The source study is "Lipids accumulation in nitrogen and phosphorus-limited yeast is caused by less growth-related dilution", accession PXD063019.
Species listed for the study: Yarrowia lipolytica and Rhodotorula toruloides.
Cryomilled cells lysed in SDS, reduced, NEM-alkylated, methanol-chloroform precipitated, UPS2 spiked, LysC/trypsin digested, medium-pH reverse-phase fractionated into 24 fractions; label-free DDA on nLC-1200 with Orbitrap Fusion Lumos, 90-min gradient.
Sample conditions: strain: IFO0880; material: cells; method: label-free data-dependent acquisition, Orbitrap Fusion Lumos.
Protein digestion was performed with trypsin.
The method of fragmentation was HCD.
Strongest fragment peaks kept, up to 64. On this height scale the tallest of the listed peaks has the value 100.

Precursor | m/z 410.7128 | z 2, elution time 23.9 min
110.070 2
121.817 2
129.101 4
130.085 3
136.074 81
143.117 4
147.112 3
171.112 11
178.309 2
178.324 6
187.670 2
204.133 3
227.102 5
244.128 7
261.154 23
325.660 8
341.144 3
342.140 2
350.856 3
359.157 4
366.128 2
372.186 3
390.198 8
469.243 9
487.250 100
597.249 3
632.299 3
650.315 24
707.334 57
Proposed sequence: LGYPEGGK [confident]
PTMs: none
Molecular formula: C37H57N9O12
Observed mass: 819.411 Da
Matched peaks: {"487.25": "y5", "136.07": "imm Y", "707.33": "y7", "650.32": "y6", "261.15": "y3", "171.11": "b2", "469.24": "y5-H2O", "325.66": "y6++", "390.20": "y4", "244.13": "y5++", "227.10": "PE internal", "143.12": "a2", "129.10": "y1-H2O", "341.14": "PEGG internal", "147.11": "y1", "372.19": "y4-H2O", "204.13": "y2", "130.09": "y1-NH3", "632.30": "y6-H2O"}